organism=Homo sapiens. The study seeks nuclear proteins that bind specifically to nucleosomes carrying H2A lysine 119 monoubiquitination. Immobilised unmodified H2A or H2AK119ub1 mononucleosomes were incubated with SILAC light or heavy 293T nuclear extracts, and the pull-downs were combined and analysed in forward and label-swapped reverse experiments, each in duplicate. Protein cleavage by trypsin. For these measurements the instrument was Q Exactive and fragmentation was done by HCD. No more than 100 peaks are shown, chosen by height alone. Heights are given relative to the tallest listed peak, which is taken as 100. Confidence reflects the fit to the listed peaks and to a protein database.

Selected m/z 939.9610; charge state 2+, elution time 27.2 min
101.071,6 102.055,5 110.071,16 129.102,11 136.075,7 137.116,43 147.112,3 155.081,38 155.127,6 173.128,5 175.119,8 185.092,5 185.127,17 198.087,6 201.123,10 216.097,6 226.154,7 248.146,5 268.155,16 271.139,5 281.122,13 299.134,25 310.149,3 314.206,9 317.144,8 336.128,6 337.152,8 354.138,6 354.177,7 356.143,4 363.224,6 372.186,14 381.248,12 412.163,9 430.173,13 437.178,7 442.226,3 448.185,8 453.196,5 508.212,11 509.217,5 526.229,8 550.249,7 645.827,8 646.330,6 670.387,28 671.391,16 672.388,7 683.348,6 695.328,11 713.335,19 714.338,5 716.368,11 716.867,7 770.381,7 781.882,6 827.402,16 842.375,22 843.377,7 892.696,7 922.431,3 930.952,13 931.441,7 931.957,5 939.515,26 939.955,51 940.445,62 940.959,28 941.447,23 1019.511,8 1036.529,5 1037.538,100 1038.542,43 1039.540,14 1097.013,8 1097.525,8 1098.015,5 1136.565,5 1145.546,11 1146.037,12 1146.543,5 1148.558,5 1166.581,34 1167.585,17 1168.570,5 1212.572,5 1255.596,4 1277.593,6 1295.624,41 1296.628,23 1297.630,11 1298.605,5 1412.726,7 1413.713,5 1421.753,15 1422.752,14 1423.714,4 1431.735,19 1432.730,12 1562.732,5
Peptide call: GGTTMK[Label:13C(6)15N(2)]EEPLGSGMNPVR[Label:13C(6)15N(4)]
Certainty: 99%
Modified residues: a heavy SILAC label on K6 and a heavy SILAC label on R18
Chemical formula: C64[13C]12H129N17[15N]6O27S2
Explained intensity: 48%
Bonds covered: 11 of 17
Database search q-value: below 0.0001
Protein: Transcription factor COE3 (EBF3, Q9H4W6)
Residues: 11-28
Species: Homo sapiens
Order not shown by the fragments: G1-T3, P9-L10, G13-N15, P16-V17
Peak assignments: 102.055 (imm. E), 185.127 (y1), 198.087 (b3-18), 216.097 (b3), 268.155 (int(MK[Label:13C(6)15N(2)])), 299.134 (b4-18), 317.144 (b4), 356.143 (int(EEP)), 381.248 (y3), 430.173 (b5-18), 448.185 (b5), 683.348 (y6), 695.328 (b7-18), 713.335 (b7), 714.338 (b7 iso1), 716.368 (y13^2), 716.867 (y13^2 iso1), 770.381 (y7), 781.882 (y14^2), 827.402 (y8), 842.375 (b8), 843.377 (b8 iso1), 930.952 (precursor-18^2), 931.441 (precursor-17^2), 939.955 (precursor^2), 1037.538 (y10), 1038.542 (y10 iso1), 1039.540 (y10 iso2), 1166.581 (y11), 1167.585 (y11 iso1), 1295.624 (y12), 1296.628 (y12 iso1), 1297.630 (y12 iso2), 1431.735 (y13), 1432.730 (y13 iso1)